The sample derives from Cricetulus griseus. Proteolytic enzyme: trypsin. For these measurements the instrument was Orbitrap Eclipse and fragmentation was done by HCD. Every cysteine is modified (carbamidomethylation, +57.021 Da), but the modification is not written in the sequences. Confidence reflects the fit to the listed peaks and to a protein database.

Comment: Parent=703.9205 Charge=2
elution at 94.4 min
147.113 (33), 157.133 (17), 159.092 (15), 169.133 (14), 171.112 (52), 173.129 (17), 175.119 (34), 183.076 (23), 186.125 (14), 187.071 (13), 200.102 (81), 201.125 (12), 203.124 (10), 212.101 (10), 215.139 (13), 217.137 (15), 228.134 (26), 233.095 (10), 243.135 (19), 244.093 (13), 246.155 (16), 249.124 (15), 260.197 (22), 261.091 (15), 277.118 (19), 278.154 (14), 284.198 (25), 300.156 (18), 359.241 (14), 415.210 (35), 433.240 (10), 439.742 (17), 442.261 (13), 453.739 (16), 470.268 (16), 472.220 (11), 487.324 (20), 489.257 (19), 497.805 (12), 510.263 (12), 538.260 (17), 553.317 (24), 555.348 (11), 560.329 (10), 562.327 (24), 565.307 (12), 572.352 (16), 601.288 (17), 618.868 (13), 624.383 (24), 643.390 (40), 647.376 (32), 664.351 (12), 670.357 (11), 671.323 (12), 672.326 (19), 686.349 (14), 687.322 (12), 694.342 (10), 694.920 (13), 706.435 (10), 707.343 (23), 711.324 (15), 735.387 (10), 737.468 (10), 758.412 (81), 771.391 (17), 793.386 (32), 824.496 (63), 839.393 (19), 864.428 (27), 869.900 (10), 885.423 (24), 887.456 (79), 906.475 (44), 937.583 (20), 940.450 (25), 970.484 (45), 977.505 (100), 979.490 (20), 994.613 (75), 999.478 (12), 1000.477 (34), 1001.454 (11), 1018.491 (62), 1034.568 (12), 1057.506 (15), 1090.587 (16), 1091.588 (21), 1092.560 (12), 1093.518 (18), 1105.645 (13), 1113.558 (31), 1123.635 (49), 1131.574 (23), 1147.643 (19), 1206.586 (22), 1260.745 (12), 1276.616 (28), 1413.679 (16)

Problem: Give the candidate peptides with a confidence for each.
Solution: LGIEGLSLHNILK
Probability correct: 99%

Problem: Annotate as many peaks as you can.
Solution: 147.113 [y1], 260.197 [y2], 487.324 [y4], 624.383 [y5], 737.468 [y6], 824.496 [y7], 937.583 [y8], 994.613 [y9], 497.805 [y9 2+], 1123.635 [y10], 562.327 [y10 2+], 618.868 [y11 2+], 647.376 [y12 2+], 171.112 [b2], 284.198 [b3], 470.268 [b5], 1034.568 [b10], 1147.643 [b11], 1260.745 [b12], 1105.645 [y10-H2O], 553.317 [y10-H2O 2+], 694.920 [parent-H2O 2+], 300.156 [internal GIE]

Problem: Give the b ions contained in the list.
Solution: b2, b3, b5, b10, b11 and b12.

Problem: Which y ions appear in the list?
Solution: y1, y2, y4, y5, y6, y7, y8, y9, y10, y11 and y12.